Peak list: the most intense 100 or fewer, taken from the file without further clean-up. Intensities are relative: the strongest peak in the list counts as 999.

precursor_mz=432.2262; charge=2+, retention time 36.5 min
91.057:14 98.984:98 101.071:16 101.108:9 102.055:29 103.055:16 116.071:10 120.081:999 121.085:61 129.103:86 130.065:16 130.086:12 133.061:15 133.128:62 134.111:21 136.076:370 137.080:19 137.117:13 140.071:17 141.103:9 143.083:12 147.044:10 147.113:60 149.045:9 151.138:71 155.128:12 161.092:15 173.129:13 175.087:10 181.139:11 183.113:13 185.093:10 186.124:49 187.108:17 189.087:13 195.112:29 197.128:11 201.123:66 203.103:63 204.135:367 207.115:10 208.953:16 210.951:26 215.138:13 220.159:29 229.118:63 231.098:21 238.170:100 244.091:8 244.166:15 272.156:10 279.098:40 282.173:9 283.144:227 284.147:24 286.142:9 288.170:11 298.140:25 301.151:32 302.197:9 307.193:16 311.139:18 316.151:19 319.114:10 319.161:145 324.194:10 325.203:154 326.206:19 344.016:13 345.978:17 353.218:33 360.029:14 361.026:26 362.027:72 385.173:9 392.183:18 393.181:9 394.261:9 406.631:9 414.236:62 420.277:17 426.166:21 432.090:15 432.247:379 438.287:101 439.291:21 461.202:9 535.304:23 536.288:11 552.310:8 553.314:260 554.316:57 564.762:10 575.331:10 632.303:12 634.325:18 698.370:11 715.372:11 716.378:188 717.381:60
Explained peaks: y1 (151.138) | y2 (238.170) | y3 (325.203) | y4 (438.287) | y5 (553.314) | y6 (716.378) | b2 (311.139) | b3 (426.166) | y1-H2O (133.128) | y1-NH3 (134.111) | y2-H2O (220.159) | y3-H2O (307.193) | y4-H2O (420.277) | y5-H2O (535.304) | y5-NH3 (536.288) | y6-H2O (698.370) | a2 (283.144) | internal LS-CO (173.129) | internal LS-H2O (183.113) | internal LS (201.123) | internal DL (229.118) | internal YD (279.098) | internal DLS-H2O (298.140) | internal DLS (316.151) | internal YDL (392.183) | imm F (120.081) | imm Y (136.076) | imm F isotope (121.085) | imm Y isotope (137.080) | a2 isotope (284.147) | y3 isotope (326.206) | y4 isotope (439.291) | y5 isotope (554.316) | y6 isotope (717.381)
Proposed sequence: FYDLSSK(+4.03)
Posterior probability: 99%
Mods: a SILAC label on K7 | Calculated monoisotopic mass: 862.4374 Da | Cleavages seen: 6 of 6 | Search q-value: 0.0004 | Organism: Homo sapiens | Measured neutral mass: 862.438 Da

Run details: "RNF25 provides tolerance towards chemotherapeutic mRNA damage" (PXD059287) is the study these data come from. The biological material was derived from Homo sapiens. Recorded for this sample: strain: HAP1; material: cells; dose: 5 µM; time: 4 hours; extract: diGly (ubiquitin remnant) peptide enrichment. Digestion was done with trypsin. Peptides were fragmented with HCD and the spectra were recorded on Q Exactive Plus.